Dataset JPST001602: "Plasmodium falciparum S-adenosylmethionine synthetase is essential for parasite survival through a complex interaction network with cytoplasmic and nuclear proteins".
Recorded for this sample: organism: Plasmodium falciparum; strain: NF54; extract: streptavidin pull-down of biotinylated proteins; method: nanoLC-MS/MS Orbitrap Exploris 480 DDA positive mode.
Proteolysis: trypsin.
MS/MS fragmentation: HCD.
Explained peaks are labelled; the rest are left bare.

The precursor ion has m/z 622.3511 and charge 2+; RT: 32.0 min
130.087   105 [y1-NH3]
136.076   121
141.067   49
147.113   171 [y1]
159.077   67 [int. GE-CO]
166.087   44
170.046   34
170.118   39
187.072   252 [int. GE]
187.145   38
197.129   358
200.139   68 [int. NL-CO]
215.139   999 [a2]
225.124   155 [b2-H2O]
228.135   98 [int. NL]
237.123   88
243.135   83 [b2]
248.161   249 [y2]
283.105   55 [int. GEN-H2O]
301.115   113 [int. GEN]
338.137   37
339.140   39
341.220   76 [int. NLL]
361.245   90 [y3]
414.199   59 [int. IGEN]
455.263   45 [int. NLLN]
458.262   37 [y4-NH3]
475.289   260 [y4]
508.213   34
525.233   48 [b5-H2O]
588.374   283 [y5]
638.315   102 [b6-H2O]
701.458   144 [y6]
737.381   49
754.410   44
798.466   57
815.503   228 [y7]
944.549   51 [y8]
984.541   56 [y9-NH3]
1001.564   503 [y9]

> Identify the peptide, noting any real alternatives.
EIGENLLNITK
P(correct): 99%

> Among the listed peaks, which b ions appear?
b2.

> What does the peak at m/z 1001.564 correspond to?
That peak, m/z 1001.564, is y9: the last 9 residues (GENLLNITK), charge 1+.

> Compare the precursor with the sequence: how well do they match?
The error is +4.6 ppm relative to the theoretical m/z of 622.3483.